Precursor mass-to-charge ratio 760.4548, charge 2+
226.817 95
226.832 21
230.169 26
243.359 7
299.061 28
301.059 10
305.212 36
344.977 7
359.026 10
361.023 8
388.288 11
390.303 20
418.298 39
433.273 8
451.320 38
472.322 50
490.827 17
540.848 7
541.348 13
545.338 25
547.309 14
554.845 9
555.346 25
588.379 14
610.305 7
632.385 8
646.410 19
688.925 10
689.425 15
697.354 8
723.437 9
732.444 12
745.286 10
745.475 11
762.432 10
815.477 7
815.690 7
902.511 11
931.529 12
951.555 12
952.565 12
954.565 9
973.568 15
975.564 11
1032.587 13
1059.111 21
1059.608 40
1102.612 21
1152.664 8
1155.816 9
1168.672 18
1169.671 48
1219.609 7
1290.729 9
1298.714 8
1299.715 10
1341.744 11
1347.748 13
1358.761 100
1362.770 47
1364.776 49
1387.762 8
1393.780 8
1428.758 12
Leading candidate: [TMTpro]-LEVVTEGVLTR 90%
Modifications: a TMTpro tag on the N-terminus; Molecular formula: C61[13C]7H119N15[15N]2O21; Monoisotopic mass: 1518.8942 Da; Precursor mass error: +0.6 ppm; Bonds covered: 6 of 10; Observed mass: 1518.895 Da
Annotated peaks: 305.212 -> intact tag | 390.303 -> a(1) | 418.298 -> b(1) | 545.338 -> y(5) | 646.410 -> b(3) | 745.475 -> b(4) | 973.568 -> y(9) | 975.564 -> b(6) | 1032.587 -> b(7) | 1102.612 -> y(10)

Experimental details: The digest was prepared with trypsin. Recorded on Orbitrap Fusion Lumos.